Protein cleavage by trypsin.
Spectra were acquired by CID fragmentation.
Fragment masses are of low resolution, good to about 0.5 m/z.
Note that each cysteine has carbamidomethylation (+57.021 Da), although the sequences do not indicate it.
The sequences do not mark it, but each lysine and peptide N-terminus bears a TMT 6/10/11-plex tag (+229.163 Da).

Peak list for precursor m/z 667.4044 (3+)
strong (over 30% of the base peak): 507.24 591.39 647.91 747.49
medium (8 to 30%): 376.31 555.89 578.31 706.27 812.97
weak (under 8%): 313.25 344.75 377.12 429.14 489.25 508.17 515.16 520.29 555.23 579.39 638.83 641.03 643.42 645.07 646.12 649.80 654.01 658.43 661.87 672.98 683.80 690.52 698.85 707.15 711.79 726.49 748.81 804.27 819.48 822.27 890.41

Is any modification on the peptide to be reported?
None to report.

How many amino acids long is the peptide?
It has 16 residues.

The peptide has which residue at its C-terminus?
K (lysine).

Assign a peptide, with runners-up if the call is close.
{"VIIEGGGALAALQAMK": "99%"}

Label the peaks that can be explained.
376.31 is y1, 377.12 is y1 M+1, 507.24 is y2, 508.17 is y2 M+1, 520.29 is b9++, 555.89 is b10++, 578.31 is y3, 579.39 is y3 M+1, 591.39 is b11++, 638.83 is b12-H2O++, 647.91 is b12++, 706.27 is y4, 707.15 is y4 M+1, 747.49 is b14++, 812.97 is b15++, 819.48 is y5, 890.41 is y6

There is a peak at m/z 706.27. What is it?
Peak at m/z 706.27, assigned y4: the last 4 residues (QAMK), charge 1+.

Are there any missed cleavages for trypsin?
None were missed.

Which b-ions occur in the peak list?
b9, b10, b11, b12, b14 and b15.

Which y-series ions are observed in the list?
y1, y2, y3, y4, y5 and y6.